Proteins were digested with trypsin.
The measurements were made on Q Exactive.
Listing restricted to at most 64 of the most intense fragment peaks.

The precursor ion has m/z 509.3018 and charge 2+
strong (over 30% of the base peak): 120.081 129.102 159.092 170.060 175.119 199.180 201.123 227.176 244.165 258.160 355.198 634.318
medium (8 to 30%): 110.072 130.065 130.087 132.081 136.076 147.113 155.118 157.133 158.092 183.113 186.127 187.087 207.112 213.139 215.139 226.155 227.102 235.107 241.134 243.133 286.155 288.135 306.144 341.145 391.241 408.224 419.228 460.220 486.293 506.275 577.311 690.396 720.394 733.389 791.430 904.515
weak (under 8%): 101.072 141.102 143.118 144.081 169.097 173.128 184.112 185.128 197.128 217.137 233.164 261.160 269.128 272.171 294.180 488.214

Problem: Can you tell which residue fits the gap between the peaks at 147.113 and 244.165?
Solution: The spacing comes out at 97.052. That corresponds to proline (P), residue mass 97.053.

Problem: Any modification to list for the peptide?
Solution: The answer is no.

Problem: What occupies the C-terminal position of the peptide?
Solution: Lysine, symbol K.

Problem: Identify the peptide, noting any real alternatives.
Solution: ILASFIEPK (0.99)

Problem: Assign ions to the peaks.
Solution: [(120.081, "imm(F)"), (129.102, "y1-H2O+"), (130.087, "y1-NH3+"), (147.113, "y1+"), (199.180, "a2+"), (226.155, "y2-H2O+"), (227.176, "b2+"), (244.165, "y2+"), (288.135, "internal-ASF-H2O"), (306.144, "internal-ASF"), (355.198, "y3-H2O+"), (419.228, "internal-LASF"), (486.293, "y4+"), (720.394, "y6+"), (791.430, "y7+"), (904.515, "y8+")]

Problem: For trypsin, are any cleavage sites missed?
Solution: No missed sites.

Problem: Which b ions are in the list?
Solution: b2.